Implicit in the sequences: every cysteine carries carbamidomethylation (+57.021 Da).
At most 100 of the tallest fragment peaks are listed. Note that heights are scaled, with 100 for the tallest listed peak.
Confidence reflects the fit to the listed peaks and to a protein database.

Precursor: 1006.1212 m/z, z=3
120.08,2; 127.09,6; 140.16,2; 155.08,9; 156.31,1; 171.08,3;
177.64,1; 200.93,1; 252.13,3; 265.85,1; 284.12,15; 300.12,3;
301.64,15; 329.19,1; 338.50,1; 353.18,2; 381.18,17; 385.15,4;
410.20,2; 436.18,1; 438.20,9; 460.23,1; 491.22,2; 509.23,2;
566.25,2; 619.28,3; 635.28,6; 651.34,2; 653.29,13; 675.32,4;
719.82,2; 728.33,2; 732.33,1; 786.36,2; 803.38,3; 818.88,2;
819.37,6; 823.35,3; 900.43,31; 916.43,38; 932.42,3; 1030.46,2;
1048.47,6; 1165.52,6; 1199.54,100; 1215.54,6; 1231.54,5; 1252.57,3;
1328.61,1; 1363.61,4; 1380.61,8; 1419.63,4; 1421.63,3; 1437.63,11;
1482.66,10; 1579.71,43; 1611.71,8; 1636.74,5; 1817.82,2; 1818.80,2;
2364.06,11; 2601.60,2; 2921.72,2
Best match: GPP[Oxidation]GPSGSP[Oxidation]GPQGFQGPPGEPGEP[Oxidation]GASGAMGPR
Confidence: uncertain
Lower-ranked matches: GPPGP[Oxidation]SGSP[Oxidation]GPQGFQGPPGEPGEP[Oxidation]GASGAMGPR, outside chance; GPPGP[Oxidation]SGSP[Oxidation]GPQGFQGPPGEP[Oxidation]GEPGASGAMGPR, outside chance
Positional isomers that this scan does not fully resolve.
Measured neutral mass: 3015.342 Da
Identified fragments (first sequence): [(120.08, "immonium F"), (127.09, "a2"), (155.08, "b2"), (171.08, "int(P[Oxidation]G)"), (252.13, "int(GPP)"), (284.12, "int(PGE)"), (300.12, "int(GEP[Oxidation])"), (329.19, "y3"), (381.18, "int(PPGE)"), (438.20, "int(PGEPG)"), (460.23, "y4"), (491.22, "b6-H2O"), (509.23, "b6"), (566.25, "b7"), (635.28, "b8-H2O"), (653.29, "b8"), (675.32, "y7"), (786.36, "y9-NH3"), (803.38, "y9"), (818.88, "y18++"), (823.35, "b10"), (916.43, "y10"), (1030.46, "b12-H2O"), (1048.47, "b12"), (1199.54, "y13"), (1252.57, "b14"), (1380.61, "b15"), (1419.63, "b16-H2O"), (1437.63, "b16"), (1482.66, "y16"), (1579.71, "y17"), (1636.74, "y18"), (2364.06, "y25")]

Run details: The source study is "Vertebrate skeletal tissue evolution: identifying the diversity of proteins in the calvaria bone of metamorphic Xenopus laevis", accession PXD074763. Source organism: Xenopus laevis. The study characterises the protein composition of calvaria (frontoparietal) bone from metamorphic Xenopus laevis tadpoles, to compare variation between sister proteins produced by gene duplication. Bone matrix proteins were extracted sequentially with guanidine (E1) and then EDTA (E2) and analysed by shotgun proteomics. Experimental condition: material: calvaria bone (frontoparietal); time: stage NF60 (metamorphic tadpole). Proteolytic enzyme: trypsin. MS instrument: Q Exactive HF-X. The peak lists were processed by MaxQuant, which moves fragments of known charge to their 1+ m/z.